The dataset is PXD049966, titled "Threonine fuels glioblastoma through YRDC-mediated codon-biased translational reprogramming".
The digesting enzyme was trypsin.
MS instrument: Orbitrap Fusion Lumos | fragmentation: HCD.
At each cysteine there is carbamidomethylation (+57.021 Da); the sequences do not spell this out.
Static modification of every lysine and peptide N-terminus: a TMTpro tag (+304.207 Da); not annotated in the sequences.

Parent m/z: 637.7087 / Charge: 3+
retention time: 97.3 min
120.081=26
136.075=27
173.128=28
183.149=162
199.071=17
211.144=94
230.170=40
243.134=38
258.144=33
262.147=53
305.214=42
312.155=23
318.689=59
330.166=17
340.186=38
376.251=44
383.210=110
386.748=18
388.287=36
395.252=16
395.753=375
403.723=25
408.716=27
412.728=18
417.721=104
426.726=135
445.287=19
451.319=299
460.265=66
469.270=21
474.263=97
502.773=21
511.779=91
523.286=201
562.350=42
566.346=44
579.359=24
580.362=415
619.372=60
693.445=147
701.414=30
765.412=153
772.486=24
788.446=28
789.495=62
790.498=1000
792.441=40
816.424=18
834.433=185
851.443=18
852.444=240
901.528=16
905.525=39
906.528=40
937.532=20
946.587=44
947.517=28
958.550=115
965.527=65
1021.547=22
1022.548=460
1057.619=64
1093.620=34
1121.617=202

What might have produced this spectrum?
AM(ox)LESIGVPLEK
Posterior probability: 0.99

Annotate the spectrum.
mz,ion
451.32,y1
580.36,y2
693.45,y3
790.50,y4
395.75,y4²⁺
445.29,y5²⁺
946.59,y6
376.25,b1
523.29,b2
765.41,b4
852.44,b5
965.53,b6
1022.55,b7
1121.62,b8
562.35,y2-H2O
772.49,y4-H2O
386.75,y4-H2O²⁺
701.41,b4-CH4SO
788.45,b5-CH4SO
834.43,b5-H2O
901.53,b6-CH4SO
947.52,b6-H2O
958.55,b7-CH4SO
1057.62,b8-CH4SO
937.53,a6
1093.62,a8
183.15,int PL-CO
211.14,int PL
243.13,int LE
258.14,int SIG
312.16,int LES-H2O
330.17,int LES
340.19,int PLE
305.21,intact tag

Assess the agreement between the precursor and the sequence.
The deviation from the calculated m/z of 637.7087 is -0.1 ppm.